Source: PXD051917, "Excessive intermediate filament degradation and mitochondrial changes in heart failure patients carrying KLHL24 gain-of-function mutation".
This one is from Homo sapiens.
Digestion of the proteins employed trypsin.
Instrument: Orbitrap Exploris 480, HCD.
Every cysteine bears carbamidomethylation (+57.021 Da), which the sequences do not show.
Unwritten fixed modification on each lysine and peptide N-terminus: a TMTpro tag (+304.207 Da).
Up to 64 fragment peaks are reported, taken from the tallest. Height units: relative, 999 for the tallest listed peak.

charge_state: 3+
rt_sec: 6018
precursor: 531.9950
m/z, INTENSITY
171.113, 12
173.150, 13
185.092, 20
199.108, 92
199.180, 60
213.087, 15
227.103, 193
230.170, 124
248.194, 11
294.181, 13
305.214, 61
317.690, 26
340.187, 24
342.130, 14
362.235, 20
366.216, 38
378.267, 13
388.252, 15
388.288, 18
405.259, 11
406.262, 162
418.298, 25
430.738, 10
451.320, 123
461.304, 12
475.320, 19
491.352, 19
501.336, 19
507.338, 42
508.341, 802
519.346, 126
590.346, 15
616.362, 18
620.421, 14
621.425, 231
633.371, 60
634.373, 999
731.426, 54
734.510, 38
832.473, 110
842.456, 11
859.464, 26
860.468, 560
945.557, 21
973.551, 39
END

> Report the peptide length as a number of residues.
9 residues in total.

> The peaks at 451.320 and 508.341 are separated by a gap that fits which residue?
The gap amounts to 57.021; the matching residue is glycine (G) at residue mass 57.021.

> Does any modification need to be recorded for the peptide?
No modifications to list.

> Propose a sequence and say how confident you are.
1. TIDPELLGK - almost certain, 99%

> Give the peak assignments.
171.113: internal LG; 185.092: internal DP-CO; 199.108: internal PE-CO; 213.087: internal DP; 227.103: internal PE; 305.214: intact tag; 340.187: internal PEL; 342.130: internal DPE; 378.267: a1; 406.262: b1; 451.320: y1; 491.352: a2; 501.336: b2-H2O; 508.341: y2; 519.346: b2; 616.362: b3-H2O; 621.425: y3; 634.373: b3; 731.426: b4; 734.510: y4; 832.473: a5; 842.456: b5-H2O; 860.468: b5; 945.557: a6; 973.551: b6

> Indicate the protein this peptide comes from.
N-acetylglucosamine-6-sulfatase (GNS, P15586), residues 494 to 502.

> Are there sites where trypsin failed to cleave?
None.

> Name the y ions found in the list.
y1, y2, y3 and y4.